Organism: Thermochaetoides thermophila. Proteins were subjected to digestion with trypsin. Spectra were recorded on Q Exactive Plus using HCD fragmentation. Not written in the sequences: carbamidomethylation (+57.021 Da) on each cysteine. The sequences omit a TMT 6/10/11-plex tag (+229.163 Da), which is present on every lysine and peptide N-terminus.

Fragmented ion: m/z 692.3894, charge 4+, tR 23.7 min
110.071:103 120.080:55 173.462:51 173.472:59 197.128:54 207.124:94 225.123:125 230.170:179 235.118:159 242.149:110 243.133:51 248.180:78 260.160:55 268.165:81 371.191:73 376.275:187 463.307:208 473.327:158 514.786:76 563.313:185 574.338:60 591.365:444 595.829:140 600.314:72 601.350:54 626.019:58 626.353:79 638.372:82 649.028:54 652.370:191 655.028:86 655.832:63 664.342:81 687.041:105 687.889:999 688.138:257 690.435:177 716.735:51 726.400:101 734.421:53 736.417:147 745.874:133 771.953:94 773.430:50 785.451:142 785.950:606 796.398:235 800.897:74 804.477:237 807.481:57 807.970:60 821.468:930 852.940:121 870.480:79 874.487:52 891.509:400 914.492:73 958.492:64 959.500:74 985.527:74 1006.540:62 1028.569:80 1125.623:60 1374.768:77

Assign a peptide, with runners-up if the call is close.
NERPFFLGIAPVAPHSNVQSK, very high

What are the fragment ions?
110.071 (immonium H), 120.080 (immonium F), 197.128 (int(PV)), 207.124 (int(PH-CO)), 230.170 (intact tag), 235.118 (int(PH)), 242.149 (int(GIA)), 268.165 (int(APV)), 376.275 (y1), 463.307 (y2), 514.786 (y7++), 563.313 (y8++), 574.338 (y3-NH3), 591.365 (y3), 595.829 (b8++), 626.019 (b15+++), 626.353 (b15+++ M+1), 652.370 (b9++), 655.028 (b16+++), 687.889 (b10++), 688.138 (prec-NH3++++), 690.435 (y4), 736.417 (b11++), 785.950 (b12++), 804.477 (y5), 821.468 (b13++), 874.487 (y6-NH3), 891.509 (y6), 1028.569 (y7), 1125.623 (y8), 1374.768 (b10)